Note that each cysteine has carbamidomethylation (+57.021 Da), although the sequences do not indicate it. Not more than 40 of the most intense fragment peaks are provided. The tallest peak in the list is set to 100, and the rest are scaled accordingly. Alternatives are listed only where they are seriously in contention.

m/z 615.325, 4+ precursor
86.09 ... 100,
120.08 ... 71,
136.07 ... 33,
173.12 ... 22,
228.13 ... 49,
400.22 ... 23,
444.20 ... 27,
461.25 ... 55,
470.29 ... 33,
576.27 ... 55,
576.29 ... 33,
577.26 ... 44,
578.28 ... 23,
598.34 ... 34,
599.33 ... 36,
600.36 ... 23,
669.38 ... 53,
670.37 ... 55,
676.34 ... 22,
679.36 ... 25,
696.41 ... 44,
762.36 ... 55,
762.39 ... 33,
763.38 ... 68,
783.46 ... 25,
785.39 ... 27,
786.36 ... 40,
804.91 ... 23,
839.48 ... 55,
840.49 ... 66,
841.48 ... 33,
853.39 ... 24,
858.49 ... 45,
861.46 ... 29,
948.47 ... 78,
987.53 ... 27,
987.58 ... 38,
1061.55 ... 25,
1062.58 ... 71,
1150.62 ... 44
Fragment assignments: y4 at 461.25; y5 at 576.27; y7 at 762.39; y8 at 861.46; y9 at 948.47; y10 at 1061.55; b7-NH3 at 785.39
First choice: LNVTSTWNLASPLLSVSVDGTQR
Confidence: 0.90
PTMs: none | Chemical formula: C107H176N30O36 | Calculated mass: 2457.2864 Da | Bonds covered: 6 of 22 | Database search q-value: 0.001 | Protein: Propionyl-CoA carboxylase alpha chain, mitochondrial (PCCA, P05165) | Location: 590-612 | Organism: Homo sapiens | Observed mass: 2457.271 Da

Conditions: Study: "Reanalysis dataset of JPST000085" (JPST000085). The sample comes from Homo sapiens. iPSC (585A1) protein digest analysed without prefractionation on a 2-m monolithic silica C18 capillary column, TripleTOF 5600; searched with ProteinPilot, X!Tandem and Comet against UniProt/Swiss-Prot human, 1% FDR. Conditions of this sample: strain: 585A1 induced pluripotent stem cell line; material: cells. Digestion of the proteins employed trypsin. Data were collected on TripleTOF 5600.